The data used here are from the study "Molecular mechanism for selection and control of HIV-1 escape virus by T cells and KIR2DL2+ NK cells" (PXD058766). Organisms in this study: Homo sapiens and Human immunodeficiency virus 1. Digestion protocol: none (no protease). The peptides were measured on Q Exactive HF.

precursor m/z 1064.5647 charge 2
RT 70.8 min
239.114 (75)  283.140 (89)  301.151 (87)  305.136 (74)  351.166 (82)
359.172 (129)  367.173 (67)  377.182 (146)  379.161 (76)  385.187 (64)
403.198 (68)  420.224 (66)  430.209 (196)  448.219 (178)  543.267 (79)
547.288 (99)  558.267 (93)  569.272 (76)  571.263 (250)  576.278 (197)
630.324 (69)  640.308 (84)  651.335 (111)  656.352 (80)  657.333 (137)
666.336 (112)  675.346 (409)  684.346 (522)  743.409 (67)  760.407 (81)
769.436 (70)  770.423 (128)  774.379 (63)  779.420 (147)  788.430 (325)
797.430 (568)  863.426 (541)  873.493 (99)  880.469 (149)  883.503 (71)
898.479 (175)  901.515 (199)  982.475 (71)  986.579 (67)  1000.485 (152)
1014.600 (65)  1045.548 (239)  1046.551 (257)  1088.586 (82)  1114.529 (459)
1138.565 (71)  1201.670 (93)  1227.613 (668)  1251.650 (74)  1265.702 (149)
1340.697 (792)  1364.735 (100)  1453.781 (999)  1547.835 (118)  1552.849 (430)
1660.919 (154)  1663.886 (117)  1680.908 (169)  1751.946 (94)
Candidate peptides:
#1 AGFTAQVIILNHPGQISAGYA (prob. 0.99)
Mods: none
Calculated mass: 2127.1113 Da
Precursor error: +1.7 ppm
Matched intensity: 63%
Bonds covered: 11 of 20
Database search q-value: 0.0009
Residues the ladder does not order: A1-T4, P13-Q15, S17-A21
Identified fragments: {"863.426": "y9", "1000.485": "y10", "1114.529": "y11", "1227.613": "y12", "1340.697": "y13", "1453.781": "y14", "1552.849": "y15", "1680.908": "y16", "1751.946": "y17", "377.182": "b4", "448.219": "b5", "576.278": "b6", "675.346": "b7", "788.430": "b8", "901.515": "b9", "1014.600": "b10", "1265.702": "b12", "1547.835": "b15", "1660.919": "b16", "982.475": "y10-18", "1663.886": "y16-17", "359.172": "b4-18", "430.209": "b5-18", "558.267": "b6-18", "657.333": "b7-18", "770.423": "b8-18", "883.503": "b9-18", "420.224": "a5", "283.140": "int. PGQ", "301.151": "int. TAQ", "379.161": "int. SAGY"}